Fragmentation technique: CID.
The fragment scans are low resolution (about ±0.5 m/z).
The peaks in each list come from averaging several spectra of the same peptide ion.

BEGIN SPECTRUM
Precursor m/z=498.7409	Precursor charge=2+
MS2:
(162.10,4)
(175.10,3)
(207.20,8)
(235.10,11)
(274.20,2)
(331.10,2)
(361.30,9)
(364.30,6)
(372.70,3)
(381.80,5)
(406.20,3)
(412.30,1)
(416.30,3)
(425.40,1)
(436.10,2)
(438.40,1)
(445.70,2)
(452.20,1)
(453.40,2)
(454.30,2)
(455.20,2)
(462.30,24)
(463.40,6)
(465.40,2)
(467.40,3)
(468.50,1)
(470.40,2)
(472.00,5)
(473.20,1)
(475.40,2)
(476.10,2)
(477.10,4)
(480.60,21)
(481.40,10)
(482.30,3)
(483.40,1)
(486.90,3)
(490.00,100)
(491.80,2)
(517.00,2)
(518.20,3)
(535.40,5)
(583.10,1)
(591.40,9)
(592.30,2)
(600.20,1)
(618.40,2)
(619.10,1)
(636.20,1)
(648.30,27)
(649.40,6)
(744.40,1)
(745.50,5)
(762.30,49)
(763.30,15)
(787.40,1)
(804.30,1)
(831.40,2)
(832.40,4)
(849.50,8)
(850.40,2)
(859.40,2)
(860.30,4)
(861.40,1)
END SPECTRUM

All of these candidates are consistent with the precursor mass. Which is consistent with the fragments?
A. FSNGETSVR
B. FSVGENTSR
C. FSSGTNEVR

Candidate A: FSNGETSVR.

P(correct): 0.99
Peak assignments:
| m/z | ion |
|---|---|
| 175.10 | y1 |
| 207.20 | a2 |
| 235.10 | b2 |
| 274.20 | y2 |
| 361.30 | y3 |
| 381.80 | y7^2 |
| 406.20 | b4 |
| 462.30 | y4 |
| 463.40 | y4 13C |
| 490.00 | parent-H2O^2 |
| 518.20 | b5-NH3 |
| 535.40 | b5 |
| 591.40 | y5 |
| 592.30 | y5 13C |
| 648.30 | y6 |
| 649.40 | y6 13C |
| 745.50 | y7-NH3 |
| 762.30 | y7 |
| 763.30 | y7 13C |
| 831.40 | y8-H2O |
| 832.40 | y8-NH3 |
| 849.50 | y8 |
| 850.40 | y8 13C |